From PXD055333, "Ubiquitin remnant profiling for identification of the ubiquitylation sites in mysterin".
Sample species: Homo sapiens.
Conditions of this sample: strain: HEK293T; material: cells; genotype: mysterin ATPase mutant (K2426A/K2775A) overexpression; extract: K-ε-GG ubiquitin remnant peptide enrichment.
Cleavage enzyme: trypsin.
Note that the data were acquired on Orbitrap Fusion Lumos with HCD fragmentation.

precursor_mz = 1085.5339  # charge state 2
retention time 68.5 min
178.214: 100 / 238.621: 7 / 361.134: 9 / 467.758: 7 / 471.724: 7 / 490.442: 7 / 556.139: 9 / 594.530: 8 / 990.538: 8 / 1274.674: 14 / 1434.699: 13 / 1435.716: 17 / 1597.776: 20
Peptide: SSGEIVYC[+57.0215]GQVFEK[+114.0429]SPLR
Estimated probability: 90%
Modified residues: carbamidomethylation on C8 and a diglycine remnant of ubiquitin on K14; Theoretical neutral mass: 2169.0525 Da; Precursor error: +0.4 ppm; Backbone bonds with an ion: 5 of 17; Measured neutral mass: 2169.053 Da; Residues whose order the peaks leave open: S1-E4, I5-V6, G9-V11, F12-R18
Assignments: 990.54 y7, 1274.67 y10, 1434.70 y11, 1597.78 y12, 361.13 b4